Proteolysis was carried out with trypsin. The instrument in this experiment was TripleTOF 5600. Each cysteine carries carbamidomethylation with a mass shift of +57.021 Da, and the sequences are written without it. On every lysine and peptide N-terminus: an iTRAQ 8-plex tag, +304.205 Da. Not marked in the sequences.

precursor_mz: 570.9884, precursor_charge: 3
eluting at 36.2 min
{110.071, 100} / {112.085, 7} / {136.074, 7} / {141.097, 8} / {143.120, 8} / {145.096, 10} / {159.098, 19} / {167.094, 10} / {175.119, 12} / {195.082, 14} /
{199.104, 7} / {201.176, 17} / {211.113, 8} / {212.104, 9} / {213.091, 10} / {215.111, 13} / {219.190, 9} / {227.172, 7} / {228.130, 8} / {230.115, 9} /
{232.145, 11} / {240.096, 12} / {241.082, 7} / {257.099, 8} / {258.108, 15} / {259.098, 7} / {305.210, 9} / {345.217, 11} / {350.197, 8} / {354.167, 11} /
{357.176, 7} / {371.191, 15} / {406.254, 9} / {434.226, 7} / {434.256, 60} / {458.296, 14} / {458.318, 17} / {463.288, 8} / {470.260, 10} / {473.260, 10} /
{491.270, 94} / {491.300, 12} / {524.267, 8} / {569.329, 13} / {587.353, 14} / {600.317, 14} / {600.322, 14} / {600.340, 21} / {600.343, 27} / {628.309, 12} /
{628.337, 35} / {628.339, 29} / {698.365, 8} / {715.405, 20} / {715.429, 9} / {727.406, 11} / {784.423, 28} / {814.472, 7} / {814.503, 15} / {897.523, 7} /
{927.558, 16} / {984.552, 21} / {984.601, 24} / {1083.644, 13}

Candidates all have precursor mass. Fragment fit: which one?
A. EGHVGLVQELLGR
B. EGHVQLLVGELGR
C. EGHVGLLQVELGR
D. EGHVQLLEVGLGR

Answer: A, EGHVGLVQELLGR.

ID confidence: 99%
Explained peaks: 110.071: immonium H, 175.119: y1, 215.111: y2-NH3, 230.115: int. QE-CO, 232.145: y2, 240.096: int. QE-H2O, 258.108: int. QE, 357.176: int. VQE, 371.191: int. QEL, 406.254: a1, 434.256: b1, 463.288: a2, 470.260: int. LVQE, 473.260: b2-H2O, 491.270: b2, 569.329: y5-H2O, 587.353: y5, 600.340: a3, 628.337: b3, 715.405: y6, 727.406: b4, 784.423: b5, 814.472: y7, 897.523: b6, 927.558: y8, 984.601: y9, 1083.644: y10